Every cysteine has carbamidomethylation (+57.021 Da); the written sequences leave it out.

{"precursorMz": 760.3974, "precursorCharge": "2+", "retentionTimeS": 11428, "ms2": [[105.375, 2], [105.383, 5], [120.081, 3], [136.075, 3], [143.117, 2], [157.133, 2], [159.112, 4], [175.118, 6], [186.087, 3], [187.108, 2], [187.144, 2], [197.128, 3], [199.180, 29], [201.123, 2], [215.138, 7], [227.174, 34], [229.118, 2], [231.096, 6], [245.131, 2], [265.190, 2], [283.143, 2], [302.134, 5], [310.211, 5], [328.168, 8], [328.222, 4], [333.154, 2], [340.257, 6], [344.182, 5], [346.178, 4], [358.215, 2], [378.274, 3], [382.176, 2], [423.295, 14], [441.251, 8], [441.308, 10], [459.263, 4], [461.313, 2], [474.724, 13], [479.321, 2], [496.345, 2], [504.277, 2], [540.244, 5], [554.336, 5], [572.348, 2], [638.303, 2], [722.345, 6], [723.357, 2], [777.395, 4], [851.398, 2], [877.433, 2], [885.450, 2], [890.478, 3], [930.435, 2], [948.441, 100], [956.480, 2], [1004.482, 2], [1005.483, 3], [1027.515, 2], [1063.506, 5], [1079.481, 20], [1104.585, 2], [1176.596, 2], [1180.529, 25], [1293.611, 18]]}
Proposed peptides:
1. LILTMPESMSLER (0.50)
2. LILTMPESMSIER (0.50)
Leucine and isoleucine cannot be told apart here.
Observed mass: 1518.780 Da
Marked peaks, taking the likeliest candidate: y1 (175.118); int(LT-CO) (187.144); int(LT-H2O) (197.128); a2 (199.180); int(SL) (201.123); int(LT) (215.138); b2 (227.174); int(ILT-H2O) (310.211); int(LTM-H2O) (328.168); int(ILT) (328.222); b3 (340.257); int(LTM) (346.178); b4-H2O (423.295); b4 (441.308); int(ILTM) (459.263); y8^2 (474.724); y4 (504.277); y9^2 (540.244); b5-H2O (554.336); b5 (572.348); y11-H2O^2 (638.303); y6 (722.345); y8-H2O (930.435); y8 (948.441); y9 (1079.481); y10 (1180.529); y11 (1293.611)

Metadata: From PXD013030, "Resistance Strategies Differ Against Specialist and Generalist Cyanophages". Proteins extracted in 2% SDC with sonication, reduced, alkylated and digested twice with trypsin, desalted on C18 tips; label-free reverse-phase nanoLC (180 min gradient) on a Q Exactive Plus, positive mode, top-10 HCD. The sample: organism: Synechococcus; treatment: cyanophage infection. For digestion, trypsin was used. Method used for fragmentation: HCD.